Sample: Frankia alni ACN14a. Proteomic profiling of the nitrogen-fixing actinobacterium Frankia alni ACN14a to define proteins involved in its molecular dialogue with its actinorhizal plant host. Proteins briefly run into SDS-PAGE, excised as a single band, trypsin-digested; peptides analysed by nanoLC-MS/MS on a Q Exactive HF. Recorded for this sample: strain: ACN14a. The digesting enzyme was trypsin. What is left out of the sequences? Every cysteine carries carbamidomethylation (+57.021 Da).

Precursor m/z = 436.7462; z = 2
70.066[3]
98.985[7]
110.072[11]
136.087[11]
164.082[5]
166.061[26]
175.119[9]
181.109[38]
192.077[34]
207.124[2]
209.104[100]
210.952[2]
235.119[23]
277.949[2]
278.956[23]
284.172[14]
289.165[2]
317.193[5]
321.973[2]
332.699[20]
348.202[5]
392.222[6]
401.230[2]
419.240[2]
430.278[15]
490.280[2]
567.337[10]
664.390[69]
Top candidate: AHPHLAAR
Chance of being right: 99%
Mods: none | Chemical formula: C38H61N15O9 | Intensity explained: 73% | Bonds covered: 6 of 7 | Source protein: Fatty acid-CoA racemase (FRAAL4768, Q0RGH8) | Protein positions: 295-302 | Observed mass: 871.478 Da
Interpreted peaks:
| m/z | ion |
|---|---|
| 70.066 | immonium P |
| 110.072 | immonium H |
| 175.119 | y1 |
| 181.109 | a2 |
| 207.124 | HP-CO internal |
| 209.104 | b2 |
| 235.119 | HP internal |
| 284.172 | y5++ |
| 317.193 | y3 |
| 332.699 | y6++ |
| 348.202 | PHL internal |
| 401.230 | y7++ |
| 419.240 | PHLA internal |
| 430.278 | y4 |
| 490.280 | PHLAA internal |
| 567.337 | y5 |
| 664.390 | y6 |